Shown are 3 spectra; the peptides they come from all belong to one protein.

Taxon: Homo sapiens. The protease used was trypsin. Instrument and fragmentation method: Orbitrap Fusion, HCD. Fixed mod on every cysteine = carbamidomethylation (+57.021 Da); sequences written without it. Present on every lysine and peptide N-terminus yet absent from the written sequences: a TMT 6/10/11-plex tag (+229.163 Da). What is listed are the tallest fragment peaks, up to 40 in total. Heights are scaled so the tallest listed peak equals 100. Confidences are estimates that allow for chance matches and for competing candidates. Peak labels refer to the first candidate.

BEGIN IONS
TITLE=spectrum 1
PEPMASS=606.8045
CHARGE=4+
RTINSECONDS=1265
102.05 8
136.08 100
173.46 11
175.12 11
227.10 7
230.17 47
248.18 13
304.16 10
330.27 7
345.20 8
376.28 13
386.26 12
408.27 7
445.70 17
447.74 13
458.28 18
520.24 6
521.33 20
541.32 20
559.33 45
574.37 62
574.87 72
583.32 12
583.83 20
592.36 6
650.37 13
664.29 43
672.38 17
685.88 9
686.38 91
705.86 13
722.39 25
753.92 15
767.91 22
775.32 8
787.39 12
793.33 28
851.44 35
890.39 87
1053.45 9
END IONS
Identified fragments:
- y1 +R, 175.12
- y2 +E, 304.16
- y4 +SE, 520.24
- y6 +GS, 664.29
- y7 +E, 793.33
- y8 +P, 890.39
- y8(2+), 445.70
- y9 +Y, 1053.45
- y10(2+) +K, 705.86
- y11(2+) +Y, 787.39
- b1 +D, 345.20
- b2 +I, 458.28
- b3 +T, 559.33
- b4 +Y, 722.39
- b5 +E, 851.44
- b7(2+) +YK, 686.38
- b8(2+) +Y, 767.91
- y7-H2O, 775.32
- b3-H2O, 541.32
- int PE, 227.10
- int YK, 521.33
- int EYK, 650.37
- immonium E, 102.05
- immonium Y, 136.08
- cleaved tag, 230.17
Shortlist:
1) DITYEYKYPEGSSEER, 0.99

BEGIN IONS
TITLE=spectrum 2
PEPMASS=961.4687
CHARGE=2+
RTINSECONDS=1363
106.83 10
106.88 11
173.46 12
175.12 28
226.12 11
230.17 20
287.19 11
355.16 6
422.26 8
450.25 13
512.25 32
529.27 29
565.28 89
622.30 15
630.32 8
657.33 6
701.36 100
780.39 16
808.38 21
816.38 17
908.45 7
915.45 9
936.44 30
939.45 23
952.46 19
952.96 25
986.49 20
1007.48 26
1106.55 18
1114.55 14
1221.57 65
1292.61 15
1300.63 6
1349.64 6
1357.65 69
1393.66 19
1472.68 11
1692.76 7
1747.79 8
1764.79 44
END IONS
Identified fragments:
- y1 +R, 175.12
- y4 +PQE, 529.27
- y5 +T, 630.32
- y6 +A, 701.36
- y7 +D, 816.38
- y8 +V, 915.45
- y9 +A, 986.49
- y10 +Q, 1114.55
- y11 +W, 1300.63
- y12 +G, 1357.65
- y13 +D, 1472.68
- b1 +G, 287.19
- b2 +Y, 450.25
- b3 +D, 565.28
- b4 +G, 622.30
- b5 +W, 808.38
- b6 +Q, 936.44
- b7 +A, 1007.48
- b8 +V, 1106.55
- b9 +D, 1221.57
- b10 +A, 1292.61
- b11 +T, 1393.66
- y4-NH3, 512.25
- a2, 422.26
- a5, 780.39
- a6, 908.45
- precursor-H2O(2+), 952.46
- precursor-NH3(2+), 952.96
- int PQ, 226.12
- int PQE, 355.16
- cleaved tag, 230.17
Shortlist:
1) GYDGWQAVDATPQER, 0.99

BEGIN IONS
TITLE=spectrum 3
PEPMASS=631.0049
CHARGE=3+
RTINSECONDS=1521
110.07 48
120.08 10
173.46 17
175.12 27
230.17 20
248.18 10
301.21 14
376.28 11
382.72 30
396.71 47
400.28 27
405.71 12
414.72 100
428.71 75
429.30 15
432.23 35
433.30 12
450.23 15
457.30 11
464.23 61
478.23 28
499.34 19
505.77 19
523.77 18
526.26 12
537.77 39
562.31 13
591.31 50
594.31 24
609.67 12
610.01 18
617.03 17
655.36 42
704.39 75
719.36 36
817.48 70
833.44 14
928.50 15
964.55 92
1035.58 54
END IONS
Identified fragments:
- y1 +R, 175.12
- y4 +SSE, 478.23
- y5 +L, 591.31
- y6 +L, 704.39
- y7 +L, 817.48
- y8 +F, 964.55
- y9 +A, 1035.58
- b2 +QV, 457.30
- b4 +M[Oxidation]D, 719.36
- b5(2+) +H, 428.71
- b6(2+) +A, 464.23
- b7(2+) +F, 537.77
- b8(2+) +L, 594.31
- b4-CH4SO, 655.36
- a2, 429.30
- precursor-CH4SO(3+), 609.67
- immonium H, 110.07
- immonium F, 120.08
- cleaved tag, 230.17
- precursor-CH4SO(3+) iso1, 610.01
Shortlist:
1) QVM[Oxidation]DHAFLLLSSER, 0.99

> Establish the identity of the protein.
Protein-glutamine gamma-glutamyltransferase 4 (TGM4, P49221).

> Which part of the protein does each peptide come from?
GYDGWQAVDATPQER (342-356), DITYEYKYPEGSSEER (433-448), QVMDHAFLLLSSER (449-462).

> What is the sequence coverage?
The peptides include 45 of the 684 residues of the protein (7%).